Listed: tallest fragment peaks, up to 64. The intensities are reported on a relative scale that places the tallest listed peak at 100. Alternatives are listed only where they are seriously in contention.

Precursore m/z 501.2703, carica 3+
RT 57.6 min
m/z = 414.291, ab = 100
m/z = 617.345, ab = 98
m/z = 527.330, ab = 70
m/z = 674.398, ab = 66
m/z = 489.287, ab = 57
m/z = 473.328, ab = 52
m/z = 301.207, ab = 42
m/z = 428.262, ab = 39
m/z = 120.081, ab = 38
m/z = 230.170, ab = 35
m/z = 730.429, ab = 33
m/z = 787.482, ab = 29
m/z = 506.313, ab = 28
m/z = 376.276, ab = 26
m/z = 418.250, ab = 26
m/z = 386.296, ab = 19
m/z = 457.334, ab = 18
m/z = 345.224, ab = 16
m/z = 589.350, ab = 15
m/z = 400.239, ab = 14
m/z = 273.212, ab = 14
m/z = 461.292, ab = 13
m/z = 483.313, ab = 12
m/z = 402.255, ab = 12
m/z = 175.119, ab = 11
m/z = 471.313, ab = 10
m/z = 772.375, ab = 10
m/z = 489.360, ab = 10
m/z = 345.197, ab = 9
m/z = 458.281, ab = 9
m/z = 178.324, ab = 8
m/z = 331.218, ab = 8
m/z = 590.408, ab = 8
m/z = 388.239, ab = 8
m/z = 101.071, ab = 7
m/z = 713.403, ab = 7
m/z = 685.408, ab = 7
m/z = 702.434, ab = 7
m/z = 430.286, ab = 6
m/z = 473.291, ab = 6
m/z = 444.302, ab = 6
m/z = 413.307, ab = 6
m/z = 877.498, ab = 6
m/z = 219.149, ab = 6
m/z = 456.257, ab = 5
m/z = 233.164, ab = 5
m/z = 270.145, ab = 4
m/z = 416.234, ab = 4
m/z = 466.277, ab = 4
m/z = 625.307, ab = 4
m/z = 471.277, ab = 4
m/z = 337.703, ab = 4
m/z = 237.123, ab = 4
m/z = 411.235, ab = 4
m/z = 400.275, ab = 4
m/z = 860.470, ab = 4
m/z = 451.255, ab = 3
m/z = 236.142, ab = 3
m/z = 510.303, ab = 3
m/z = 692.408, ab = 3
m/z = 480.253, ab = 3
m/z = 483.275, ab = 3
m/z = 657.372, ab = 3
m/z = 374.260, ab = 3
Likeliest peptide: [TMT6plex]-TSAQLFVT[Phospho]GIR
Assignment confidence: confident, 99%
Alternatives: none found
PTMs: a TMT 6/10/11-plex tag on the N-terminus and phosphorylation on T8
Monoisotopic mass: 1500.7904 Da
Precursor mass error: -0.9 ppm
Intensity explained: 56%
Bond coverage: 8 of 10
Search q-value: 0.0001
Protein match: Titin (Ttn, A2ASS6)
Location: 13352-13362
Taxon: Mus musculus
Neutral mass: 1500.789 Da
Order taken from the database: V7-T8, G9-I10
Fragment ions: imm Q (101.071), imm F (120.081), y1+ (175.119), whole tag (230.170), b1+ (331.218), y6-H3PO4++ (337.703), y3+ (345.224), b2-H2O+ (400.239), b2+ (418.250), y4-H3PO4+ (428.262), a3+ (461.292), b3-H2O+ (471.277), b3+ (489.287), y5-H3PO4+ (527.330), a4+ (589.350), b4+ (617.345), y5+ (625.307), y6-H3PO4+ (674.398), a5+ (702.434), b5-NH3+ (713.403), b5+ (730.429), y6+ (772.375), y7-H3PO4+ (787.482), b6-NH3+ (860.470), b6+ (877.498)

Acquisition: Sample organism: Mus musculus. The sample: strain: C57BL/6J; material: quadriceps muscle; extract: TiO2 phosphopeptide enrichment (acetyl-lysine flow-through); sex: male; mixed groups: young, aged, aged + Corylin, pooled reference. Protein digestion was performed with trypsin. Mass spectrometer used: Orbitrap Fusion Lumos.